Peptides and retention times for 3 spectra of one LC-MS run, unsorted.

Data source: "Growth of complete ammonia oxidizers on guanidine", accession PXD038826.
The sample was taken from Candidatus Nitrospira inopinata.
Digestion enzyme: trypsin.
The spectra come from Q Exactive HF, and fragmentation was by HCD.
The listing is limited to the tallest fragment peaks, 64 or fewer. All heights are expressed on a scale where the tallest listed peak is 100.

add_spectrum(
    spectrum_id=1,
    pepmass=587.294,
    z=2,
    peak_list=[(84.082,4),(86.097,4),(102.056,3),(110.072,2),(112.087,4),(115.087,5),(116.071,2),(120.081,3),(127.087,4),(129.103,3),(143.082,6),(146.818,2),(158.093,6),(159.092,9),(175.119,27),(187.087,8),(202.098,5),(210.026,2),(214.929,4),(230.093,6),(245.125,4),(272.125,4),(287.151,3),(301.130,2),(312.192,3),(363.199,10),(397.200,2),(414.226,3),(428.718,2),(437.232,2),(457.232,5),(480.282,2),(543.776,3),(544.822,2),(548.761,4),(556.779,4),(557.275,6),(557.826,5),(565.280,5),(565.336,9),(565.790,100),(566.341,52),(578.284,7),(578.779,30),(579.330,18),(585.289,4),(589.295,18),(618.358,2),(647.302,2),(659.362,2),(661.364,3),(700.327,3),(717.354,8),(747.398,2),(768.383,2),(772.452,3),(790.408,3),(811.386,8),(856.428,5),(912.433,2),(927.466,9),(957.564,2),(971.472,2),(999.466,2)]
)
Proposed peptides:
  (+43.01)-WARQPETSR, 90%
What each peak is: 102.056 immonium E | 112.087 immonium R-NH3 | 158.093 y1-NH3 | 159.092 immonium W | 175.119 y1 | 202.098 a1 | 230.093 b1 | 245.125 y2-NH3 | 301.130 b2 | 363.199 y3 | 428.718 y7-NH3++ | 437.232 y7++ | 457.232 b3 | 578.284 precursor-H2O++ | 578.779 precursor-NH3++ | 585.289 b4 | 589.295 y5 | 700.327 y6-NH3 | 717.354 y6 | 811.386 b6 | 856.428 y7-NH3 | 912.433 b7 | 927.466 y8-NH3 | 971.472 a8 | 999.466 b8
Recorded at 18.5 min

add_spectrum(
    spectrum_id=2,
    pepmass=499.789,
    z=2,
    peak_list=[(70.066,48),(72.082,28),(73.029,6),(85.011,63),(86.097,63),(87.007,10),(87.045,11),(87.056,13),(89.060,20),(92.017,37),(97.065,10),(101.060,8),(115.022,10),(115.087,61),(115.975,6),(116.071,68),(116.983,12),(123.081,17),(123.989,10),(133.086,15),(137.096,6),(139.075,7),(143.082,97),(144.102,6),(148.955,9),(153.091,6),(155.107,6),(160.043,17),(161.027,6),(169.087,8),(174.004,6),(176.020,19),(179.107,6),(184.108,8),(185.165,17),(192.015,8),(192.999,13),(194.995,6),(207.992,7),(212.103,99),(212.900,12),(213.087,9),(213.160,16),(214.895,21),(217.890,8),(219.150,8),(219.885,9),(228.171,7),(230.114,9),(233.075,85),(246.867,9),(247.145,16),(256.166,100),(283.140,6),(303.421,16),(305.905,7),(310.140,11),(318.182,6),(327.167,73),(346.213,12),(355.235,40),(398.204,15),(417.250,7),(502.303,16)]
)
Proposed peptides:
  (+43.01)-VLVFVAPNP, 90%
What each peak is: 70.066 immonium P | 72.082 immonium V | 86.097 immonium L/I | 87.056 immonium N | 115.087 a1 | 116.071 y1 | 143.082 b1 | 185.165 int LV-CO | 212.103 y2-H2O | 213.087 y2-NH3 | 213.160 int LV | 219.150 int VF-CO | 228.171 a2 | 230.114 y2 | 247.145 int VF | 256.166 b2 | 283.140 int APN | 310.140 y3-NH3 | 318.182 int FVA | 327.167 y3 | 346.213 int VFV | 355.235 b3 | 398.204 y4 | 417.250 int VFVA | 502.303 b4
Recorded at 87.9 min

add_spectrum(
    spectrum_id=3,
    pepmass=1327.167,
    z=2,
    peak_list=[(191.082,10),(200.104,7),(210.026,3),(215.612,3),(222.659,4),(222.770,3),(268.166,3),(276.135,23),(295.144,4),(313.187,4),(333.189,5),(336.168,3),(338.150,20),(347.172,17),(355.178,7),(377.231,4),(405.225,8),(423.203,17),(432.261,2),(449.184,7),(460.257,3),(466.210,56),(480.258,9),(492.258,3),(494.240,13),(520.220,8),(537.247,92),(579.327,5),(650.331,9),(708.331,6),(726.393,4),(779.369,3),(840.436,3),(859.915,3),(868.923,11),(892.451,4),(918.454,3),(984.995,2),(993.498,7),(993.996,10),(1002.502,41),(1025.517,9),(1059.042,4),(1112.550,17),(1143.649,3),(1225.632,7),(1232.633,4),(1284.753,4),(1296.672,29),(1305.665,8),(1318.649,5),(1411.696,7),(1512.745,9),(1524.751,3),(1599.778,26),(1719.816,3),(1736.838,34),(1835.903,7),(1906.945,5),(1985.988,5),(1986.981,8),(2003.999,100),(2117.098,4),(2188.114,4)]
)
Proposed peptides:
  (+43.01)-FFQAIPAVHSTDALSGQNFVFGTR, 90%
What each peak is: 191.082 b1 | 200.104 int QA | 268.166 int PAV | 276.135 int FQ | 313.187 int QAI | 333.189 y3 | 338.150 b2 | 347.172 int FQA | 405.225 int PAVH | 449.184 b3-NH3 | 460.257 int FQAI | 466.210 b3 | 480.258 y4 | 492.258 int PAVHS | 520.220 b4-NH3 | 537.247 b4 | 579.327 y5 | 650.331 b5 | 726.393 y6 | 840.436 y7 | 859.915 y16-H2O++ | 868.923 y16++ | 918.454 y17++ | 993.498 y19-H2O++ | 993.996 y19-NH3++ | 1002.502 y19++ | 1025.517 y9 | 1059.042 y20++ | 1112.550 y10 | 1225.632 y11 | 1296.672 y12 | 1318.649 precursor-NH3++ | 1411.696 y13 | 1512.745 y14 | 1524.751 b14-NH3 | 1599.778 y15 | 1719.816 y16-NH3 | 1736.838 y16 | 1835.903 y17 | 1906.945 y18 | 1985.988 y19-H2O | 1986.981 y19-NH3 | 2003.999 y19 | 2117.098 y20 | 2188.114 y21
Recorded at 71.7 min